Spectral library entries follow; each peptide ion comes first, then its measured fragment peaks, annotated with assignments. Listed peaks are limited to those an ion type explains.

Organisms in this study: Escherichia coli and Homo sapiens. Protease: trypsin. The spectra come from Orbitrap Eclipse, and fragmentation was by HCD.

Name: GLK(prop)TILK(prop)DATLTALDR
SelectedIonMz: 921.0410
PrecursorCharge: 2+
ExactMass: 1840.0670
data:
  - [143.118, 6.6, "a2"]
  - [171.113, 6.1, "b2"]
  - [175.119, 30.0, "y1"]
  - [199.180, 22.0, "int(IL-CO)"]
  - [227.175, 13.8, "int(IL)"]
  - [268.166, 16.5, "int(K(prop)T-H2O)"]
  - [286.176, 15.1, "int(K(prop)T)"]
  - [290.146, 6.3, "y2"]
  - [298.212, 5.3, "int(LK(prop))"]
  - [355.234, 44.8, "b3"]
  - [381.250, 10.1, "int(LK(prop)T-H2O)"]
  - [399.260, 6.3, "int(LK(prop)T)"]
  - [403.232, 10.6, "y3"]
  - [438.271, 31.7, "b4-H2O"]
  - [456.282, 24.8, "b4"]
  - [474.268, 11.1, "y4"]
  - [551.356, 26.4, "b5-H2O"]
  - [569.366, 7.3, "b5"]
  - [575.316, 18.2, "y5"]
  - [664.440, 8.6, "b6-H2O"]
  - [682.451, 5.2, "b6"]
  - [688.399, 13.9, "y6"]
  - [789.448, 18.3, "y7"]
  - [860.483, 34.5, "y8"]
  - [912.033, 5.7, "precursor-H2O++"]
  - [975.510, 69.6, "y9"]
  - [1159.632, 68.2, "y10"]
  - [1272.716, 100.0, "y11"]
  - [1385.799, 37.6, "y12"]
  - [1486.847, 54.8, "y13"]
Probability: 0.90